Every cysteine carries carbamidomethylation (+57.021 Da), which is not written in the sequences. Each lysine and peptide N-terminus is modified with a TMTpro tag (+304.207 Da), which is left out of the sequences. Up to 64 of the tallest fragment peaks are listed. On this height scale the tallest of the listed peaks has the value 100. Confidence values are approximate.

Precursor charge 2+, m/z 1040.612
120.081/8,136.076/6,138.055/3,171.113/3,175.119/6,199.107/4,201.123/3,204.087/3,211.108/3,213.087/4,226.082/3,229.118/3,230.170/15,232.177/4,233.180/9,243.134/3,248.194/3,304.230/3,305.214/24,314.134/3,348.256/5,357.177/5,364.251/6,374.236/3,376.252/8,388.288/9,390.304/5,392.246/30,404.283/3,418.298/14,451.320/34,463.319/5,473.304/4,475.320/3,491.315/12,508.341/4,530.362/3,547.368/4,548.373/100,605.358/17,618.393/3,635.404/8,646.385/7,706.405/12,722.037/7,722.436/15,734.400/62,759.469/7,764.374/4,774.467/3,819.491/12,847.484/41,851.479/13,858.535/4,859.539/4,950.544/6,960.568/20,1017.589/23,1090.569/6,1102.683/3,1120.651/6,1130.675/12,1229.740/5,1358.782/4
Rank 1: SVNEILGLVESSPK, probability 0.99
PTMs: only the fixed ones; Monoisotopic mass: 2079.2073 Da; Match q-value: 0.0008; Source protein: Caspase activity and apoptosis inhibitor 1 (Caap1, G3V6Y7); Location: 298-311; Protein's organism: Rattus norvegicus; Precursor neutral mass: 2079.209 Da; Residues the ladder does not order: none
Assignments:
* 451.320 = y(1)
* 548.373 = y(2)
* 635.404 = y(3)
* 722.436 = y(4)
* 851.479 = y(5)
* 950.544 = y(6)
* 1120.651 = y(8)
* 392.246 = b(1)
* 491.315 = b(2)
* 605.358 = b(3)
* 734.400 = b(4)
* 847.484 = b(5)
* 960.568 = b(6)
* 1017.589 = b(7)
* 1130.675 = b(8)
* 1229.740 = b(9)
* 1358.782 = b(10)
* 530.362 = y(2)-H2O
* 473.304 = b(2)-H2O
* 364.251 = a(1)
* 463.319 = a(2)
* 706.405 = a(4)
* 819.491 = a(5)
* 1102.683 = a(8)
* 171.113 = LG internal
* 201.123 = VE-CO internal
* 211.108 = VE-H2O internal
* 229.118 = VE internal
* 243.134 = EI internal
* 357.177 = NEI internal
* 305.214 = cleaved tag

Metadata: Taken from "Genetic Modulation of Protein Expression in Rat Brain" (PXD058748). Derived from Rattus norvegicus. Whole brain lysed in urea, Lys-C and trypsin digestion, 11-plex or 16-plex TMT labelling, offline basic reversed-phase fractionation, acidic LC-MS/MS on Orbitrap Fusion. Recorded for this sample: material: whole brain. Proteins were subjected to digestion with trypsin. Fragmentation by HCD; spectra measured on Orbitrap Fusion.